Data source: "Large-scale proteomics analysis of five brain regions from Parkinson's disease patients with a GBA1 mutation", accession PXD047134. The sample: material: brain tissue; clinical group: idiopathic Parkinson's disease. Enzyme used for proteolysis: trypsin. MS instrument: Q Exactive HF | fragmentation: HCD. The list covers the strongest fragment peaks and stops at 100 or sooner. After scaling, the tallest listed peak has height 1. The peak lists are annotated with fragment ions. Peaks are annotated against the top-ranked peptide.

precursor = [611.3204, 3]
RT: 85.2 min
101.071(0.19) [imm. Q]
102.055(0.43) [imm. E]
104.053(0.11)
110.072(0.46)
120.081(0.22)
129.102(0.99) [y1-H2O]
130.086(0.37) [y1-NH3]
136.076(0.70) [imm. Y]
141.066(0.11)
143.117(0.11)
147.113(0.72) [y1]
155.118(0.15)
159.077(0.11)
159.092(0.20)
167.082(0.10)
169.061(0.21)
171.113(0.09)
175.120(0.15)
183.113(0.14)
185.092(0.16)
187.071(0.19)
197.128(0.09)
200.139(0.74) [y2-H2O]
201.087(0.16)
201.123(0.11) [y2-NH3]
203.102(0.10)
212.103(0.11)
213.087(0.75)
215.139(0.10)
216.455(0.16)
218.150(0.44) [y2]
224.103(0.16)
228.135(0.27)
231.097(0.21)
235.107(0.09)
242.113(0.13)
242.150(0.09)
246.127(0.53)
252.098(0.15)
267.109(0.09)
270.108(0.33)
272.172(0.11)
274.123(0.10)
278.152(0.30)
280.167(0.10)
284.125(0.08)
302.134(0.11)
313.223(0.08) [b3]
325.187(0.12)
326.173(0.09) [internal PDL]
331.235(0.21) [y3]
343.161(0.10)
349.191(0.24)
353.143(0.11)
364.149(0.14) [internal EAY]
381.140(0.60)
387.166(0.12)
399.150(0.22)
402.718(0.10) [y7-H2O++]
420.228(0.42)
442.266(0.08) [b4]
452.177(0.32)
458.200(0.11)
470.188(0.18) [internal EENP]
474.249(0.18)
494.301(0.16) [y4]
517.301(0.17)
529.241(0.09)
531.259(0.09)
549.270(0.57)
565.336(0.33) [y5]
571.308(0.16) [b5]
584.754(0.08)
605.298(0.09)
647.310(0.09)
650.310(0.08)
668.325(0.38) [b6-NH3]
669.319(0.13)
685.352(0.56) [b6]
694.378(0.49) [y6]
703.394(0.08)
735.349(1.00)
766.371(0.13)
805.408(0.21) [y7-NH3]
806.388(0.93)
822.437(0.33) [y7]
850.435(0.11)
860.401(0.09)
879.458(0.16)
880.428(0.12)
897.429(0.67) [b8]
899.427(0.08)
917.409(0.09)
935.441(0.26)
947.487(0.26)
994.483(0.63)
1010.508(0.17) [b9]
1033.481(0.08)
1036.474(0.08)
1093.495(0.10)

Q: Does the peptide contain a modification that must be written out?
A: Negative.

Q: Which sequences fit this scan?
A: KLAEENPDLQEAYIAK
Confidence in the match: 99%
Another precursor seems to contribute: EGTEAWEAAMK (2+, m/z 611.77): 187.071 (b2), 278.152 (y2), 349.191 (y3), 420.228 (y4), 549.270 (y5), 735.349 (y6), 806.388 (y7), 1036.474 (y9), 1093.495 (y10)